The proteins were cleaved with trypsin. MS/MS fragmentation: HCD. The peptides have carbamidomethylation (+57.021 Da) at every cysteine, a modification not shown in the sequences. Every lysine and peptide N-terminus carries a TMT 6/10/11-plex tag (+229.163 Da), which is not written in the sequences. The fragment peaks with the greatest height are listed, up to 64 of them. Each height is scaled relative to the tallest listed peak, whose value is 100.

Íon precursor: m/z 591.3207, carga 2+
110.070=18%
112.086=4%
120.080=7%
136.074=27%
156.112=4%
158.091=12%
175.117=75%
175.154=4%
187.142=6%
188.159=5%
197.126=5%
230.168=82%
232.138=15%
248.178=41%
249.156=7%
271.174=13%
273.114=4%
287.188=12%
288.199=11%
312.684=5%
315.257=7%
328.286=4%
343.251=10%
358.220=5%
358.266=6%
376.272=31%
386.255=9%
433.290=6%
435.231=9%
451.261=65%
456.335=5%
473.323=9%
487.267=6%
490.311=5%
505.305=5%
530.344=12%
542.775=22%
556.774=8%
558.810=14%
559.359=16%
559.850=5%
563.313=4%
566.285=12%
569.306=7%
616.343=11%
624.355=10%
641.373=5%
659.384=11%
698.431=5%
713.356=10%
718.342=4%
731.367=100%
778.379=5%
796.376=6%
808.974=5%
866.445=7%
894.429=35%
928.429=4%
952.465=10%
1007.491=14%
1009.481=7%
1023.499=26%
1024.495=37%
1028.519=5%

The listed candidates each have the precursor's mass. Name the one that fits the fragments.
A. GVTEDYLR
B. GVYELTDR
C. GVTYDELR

Answer A: GVTEDYLR. Ion types: b and y; matched: 10 for A, 4 for B and 6 for C.

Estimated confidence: 99%
Peak annotations: 112.086 (immonium R-NH3), 136.074 (immonium Y), 158.091 (y1-NH3), 175.117 (y1), 230.168 (intact tag), 271.174 (y2-NH3), 287.188 (b1), 288.199 (y2), 386.255 (b2), 451.261 (y3), 566.285 (y4), 616.343 (b4), 713.356 (b5-H2O), 731.367 (b5), 796.376 (y6), 894.429 (b6)